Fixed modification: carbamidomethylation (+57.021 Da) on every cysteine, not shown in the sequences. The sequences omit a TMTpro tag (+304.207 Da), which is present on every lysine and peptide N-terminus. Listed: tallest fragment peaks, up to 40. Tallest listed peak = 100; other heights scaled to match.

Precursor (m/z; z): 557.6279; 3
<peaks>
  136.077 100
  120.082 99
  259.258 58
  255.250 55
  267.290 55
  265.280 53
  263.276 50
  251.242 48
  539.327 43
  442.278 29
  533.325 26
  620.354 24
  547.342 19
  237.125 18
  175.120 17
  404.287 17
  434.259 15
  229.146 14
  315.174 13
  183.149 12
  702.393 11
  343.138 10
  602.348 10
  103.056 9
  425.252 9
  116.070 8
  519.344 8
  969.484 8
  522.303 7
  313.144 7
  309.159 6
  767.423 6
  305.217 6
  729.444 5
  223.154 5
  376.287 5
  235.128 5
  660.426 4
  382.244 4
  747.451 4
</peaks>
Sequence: VESFSDYPPLGR - confident, 99%
PTMs: only the fixed ones
Elemental formula: C70[13C]7H116N16[15N]2O23
Monoisotopic mass: 1669.8636 Da
Precursor error: -1.0 ppm
Peptide ends: one end was not made by the enzyme
Order not shown by the fragments: S5-D6, P9-G11
Assignments:
m/z 120.082: imm(F)
m/z 136.077: imm(Y)
m/z 175.120: y1
m/z 305.217: tag ion
m/z 376.287: a1
m/z 404.287: b1
m/z 425.252: y4-17
m/z 442.278: y4
m/z 522.303: y5-17
m/z 533.325: b2
m/z 539.327: y5
m/z 602.348: b3-18
m/z 620.354: b3
m/z 702.393: y6
m/z 767.423: b4
m/z 969.484: b6

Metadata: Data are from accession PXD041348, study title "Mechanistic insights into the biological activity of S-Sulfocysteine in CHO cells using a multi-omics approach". Sample organism: Cricetulus griseus. Recorded for this sample: run type: fraction series; strain: CHO-K1 GS; material: cells; extract: tryptic peptides, high pH reversed-phase fraction; fraction: fraction 2. The protein sample was treated with trypsin for digestion. The measurements were made on timsTOF Pro.